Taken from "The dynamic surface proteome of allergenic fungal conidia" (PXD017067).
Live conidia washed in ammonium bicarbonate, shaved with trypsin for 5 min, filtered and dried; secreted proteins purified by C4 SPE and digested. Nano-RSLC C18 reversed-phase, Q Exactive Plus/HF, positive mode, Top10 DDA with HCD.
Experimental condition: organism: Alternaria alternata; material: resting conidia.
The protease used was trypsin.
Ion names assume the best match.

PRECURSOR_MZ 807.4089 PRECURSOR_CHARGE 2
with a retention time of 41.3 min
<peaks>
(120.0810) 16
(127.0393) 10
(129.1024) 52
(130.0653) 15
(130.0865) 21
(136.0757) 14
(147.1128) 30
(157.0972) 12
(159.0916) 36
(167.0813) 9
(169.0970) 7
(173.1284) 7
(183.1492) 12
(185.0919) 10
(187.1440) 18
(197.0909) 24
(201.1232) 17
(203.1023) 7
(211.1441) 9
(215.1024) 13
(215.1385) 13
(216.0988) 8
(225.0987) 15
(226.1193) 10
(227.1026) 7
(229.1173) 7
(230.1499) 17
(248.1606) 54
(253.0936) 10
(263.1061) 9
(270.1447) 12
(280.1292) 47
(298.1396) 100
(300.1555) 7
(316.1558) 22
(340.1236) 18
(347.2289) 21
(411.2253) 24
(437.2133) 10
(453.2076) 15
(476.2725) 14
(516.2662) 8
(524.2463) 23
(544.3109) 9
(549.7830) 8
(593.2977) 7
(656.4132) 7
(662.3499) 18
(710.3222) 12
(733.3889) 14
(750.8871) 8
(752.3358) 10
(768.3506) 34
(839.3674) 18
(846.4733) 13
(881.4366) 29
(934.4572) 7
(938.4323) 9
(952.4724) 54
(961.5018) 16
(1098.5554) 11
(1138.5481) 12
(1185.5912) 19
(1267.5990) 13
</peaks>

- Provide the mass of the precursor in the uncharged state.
  Neutral mass = 2 × (m/z − 1.00728) = 1612.803 Da.

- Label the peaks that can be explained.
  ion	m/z
y1-H2O	129.1024
y1-NH3	130.0865
y1	147.1128
imm(W)	159.0916
internal-IS-CO	173.1284
internal-TT-H2O	185.0919
internal-TI-CO	187.1440
b2-H2O	197.0909
internal-IS	201.1232
internal-TT	203.1023
b2	215.1024
internal-TI	215.1385
internal-SH	225.0987
internal-DL	229.1173
y2-H2O	230.1499
y2	248.1606
internal-HD	253.0936
b3-H2O	298.1396
internal-DLA	300.1555
internal-SHD	340.1236
y3	347.2289
b4-H2O	411.2253
internal-HDLA	437.2133
internal-ISHD	453.2076
y4	476.2725
b5	516.2662
y9++	549.7830
y10++	593.2977
y5	662.3499
y6	733.3889
y13++	750.8871
b7	768.3506
y7	846.4733
b8	881.4366
b9-H2O	934.4572
b9	952.4724
y8	961.5018
y9	1098.5554
b10	1138.5481
y10	1185.5912
b11	1267.5990

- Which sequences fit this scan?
  [+42.0106]-ATTISHDLAWEVTK (confidence 99%)